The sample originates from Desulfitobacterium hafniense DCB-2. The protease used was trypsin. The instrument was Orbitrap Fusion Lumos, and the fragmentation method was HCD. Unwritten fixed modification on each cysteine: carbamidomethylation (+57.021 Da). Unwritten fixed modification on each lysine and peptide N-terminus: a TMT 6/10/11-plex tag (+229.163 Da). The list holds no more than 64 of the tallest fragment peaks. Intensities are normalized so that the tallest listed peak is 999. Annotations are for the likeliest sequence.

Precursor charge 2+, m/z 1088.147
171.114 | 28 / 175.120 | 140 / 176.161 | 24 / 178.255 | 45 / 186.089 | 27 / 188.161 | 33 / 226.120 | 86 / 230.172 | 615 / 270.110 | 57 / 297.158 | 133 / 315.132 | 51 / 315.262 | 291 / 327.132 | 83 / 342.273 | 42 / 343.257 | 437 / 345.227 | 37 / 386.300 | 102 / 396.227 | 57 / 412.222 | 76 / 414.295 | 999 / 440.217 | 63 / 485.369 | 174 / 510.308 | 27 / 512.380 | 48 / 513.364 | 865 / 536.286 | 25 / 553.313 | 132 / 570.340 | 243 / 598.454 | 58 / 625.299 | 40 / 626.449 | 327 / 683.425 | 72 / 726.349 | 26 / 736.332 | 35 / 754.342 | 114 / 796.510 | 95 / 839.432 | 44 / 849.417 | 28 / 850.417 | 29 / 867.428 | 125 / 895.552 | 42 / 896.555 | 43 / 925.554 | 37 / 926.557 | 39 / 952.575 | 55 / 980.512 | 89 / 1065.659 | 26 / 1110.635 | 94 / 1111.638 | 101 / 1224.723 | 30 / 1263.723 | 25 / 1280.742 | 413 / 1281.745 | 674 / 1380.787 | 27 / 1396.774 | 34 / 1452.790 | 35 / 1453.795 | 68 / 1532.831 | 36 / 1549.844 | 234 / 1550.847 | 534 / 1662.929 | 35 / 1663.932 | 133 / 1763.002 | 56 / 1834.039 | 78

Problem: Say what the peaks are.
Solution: y1 +R = 175.120 | y3 +AV = 345.227 | y5 +PQ = 570.340 | y6 +I = 683.425 | y7 +I = 796.510 | y8 +E = 925.554 | y10 +GQ = 1110.635 | y12 +GI = 1280.742 | y14 +GD = 1452.790 | y15 +P = 1549.844 | y16 +L = 1662.929 | b1 +I = 343.257 | b2 +A = 414.295 | b3 +V = 513.364 | b4 +L = 626.449 | b7 +PGD = 895.552 | b8 +G = 952.575 | b9 +I = 1065.659 | y5-NH3 = 553.313 | y12-NH3 = 1263.723 | y15-NH3 = 1532.831 | a1 = 315.262 | a2 = 386.300 | a3 = 485.369 | a4 = 598.454 | internal AV = 171.114 | internal GQ = 186.089 | internal PQ = 226.120 | internal PGD = 270.110 | internal PQA = 297.158 | internal GQE = 315.132 | internal PGDG = 327.132 | internal PQAV = 396.227 | internal PGDGI = 440.217 | cleaved tag = 230.172 | b7 isotope = 896.555 | y8 isotope = 926.557 | y10 isotope = 1111.638

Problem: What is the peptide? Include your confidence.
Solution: {"IAVLPGDGIGQEIIPQAVR": "very strong"}

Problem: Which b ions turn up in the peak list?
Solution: b1, b2, b3, b4, b7, b8 and b9.

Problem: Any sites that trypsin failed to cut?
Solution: None were missed.

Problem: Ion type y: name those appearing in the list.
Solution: y1, y3, y5, y6, y7, y8, y10, y12, y14, y15 and y16.

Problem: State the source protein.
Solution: 3-isopropylmalate dehydrogenase (leuB, Q24XT2), residues 4 to 22.